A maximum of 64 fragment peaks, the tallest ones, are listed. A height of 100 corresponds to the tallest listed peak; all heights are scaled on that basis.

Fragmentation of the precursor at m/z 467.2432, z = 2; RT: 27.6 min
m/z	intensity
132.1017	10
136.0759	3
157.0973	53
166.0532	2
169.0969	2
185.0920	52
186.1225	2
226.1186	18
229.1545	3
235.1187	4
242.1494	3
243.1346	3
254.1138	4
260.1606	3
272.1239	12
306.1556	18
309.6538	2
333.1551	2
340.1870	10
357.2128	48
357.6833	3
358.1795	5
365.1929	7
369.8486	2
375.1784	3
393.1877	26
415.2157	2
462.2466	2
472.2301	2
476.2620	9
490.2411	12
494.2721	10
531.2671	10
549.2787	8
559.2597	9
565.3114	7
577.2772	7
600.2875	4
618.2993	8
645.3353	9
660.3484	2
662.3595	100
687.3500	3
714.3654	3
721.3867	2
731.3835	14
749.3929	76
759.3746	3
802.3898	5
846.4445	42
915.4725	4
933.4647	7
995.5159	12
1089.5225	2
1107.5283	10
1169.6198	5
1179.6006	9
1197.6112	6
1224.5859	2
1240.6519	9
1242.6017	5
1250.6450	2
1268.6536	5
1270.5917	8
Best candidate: SPSPAHPQL
Probability: 0.99
Competing matches: n/a
Molecular formula: C41H64N12O13 | Error: +0.3 ppm | Backbone bonds with an ion: 8 of 8 | Organism: Homo sapiens | Residues whose order the peaks leave open: none
Marked peaks:
132.10  y1
260.16  y2
357.21  y3
494.27  y4
565.31  y5
662.36  y6
749.39  y7
846.44  y8
185.09  b2
272.12  b3
577.28  b6
802.39  b8
242.15  y2-18
243.13  y2-17
340.19  y3-17
476.26  y4-18
645.34  y6-17
731.38  y7-18
415.22  y8-17^2
254.11  b3-18
559.26  b6-18
157.10  a2
549.28  a6
169.10  int PA
226.12  int PQ
235.12  int HP
306.16  int PAH
393.19  int SPAH
490.24  int PSPAH
531.27  int PAHPQ

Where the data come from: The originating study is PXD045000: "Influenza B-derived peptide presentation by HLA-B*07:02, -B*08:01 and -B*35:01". Material from Homo sapiens was analysed. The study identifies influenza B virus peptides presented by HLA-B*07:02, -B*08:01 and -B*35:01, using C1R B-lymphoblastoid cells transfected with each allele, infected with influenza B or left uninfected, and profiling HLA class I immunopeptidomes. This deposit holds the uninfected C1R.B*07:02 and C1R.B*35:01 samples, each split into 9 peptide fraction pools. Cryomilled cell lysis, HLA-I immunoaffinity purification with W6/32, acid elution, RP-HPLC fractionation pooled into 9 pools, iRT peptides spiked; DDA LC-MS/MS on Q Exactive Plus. Recorded for this sample: strain: C1R.B*07:02; material: B-lymphoblastoid cells; genotype: transfected with HLA-B*07:02; treatment: uninfected; extract: HLA class I peptides immunopurified with W6/32 antibody; fraction: pool 9. No enzymatic digestion preceded the measurement of these peptides.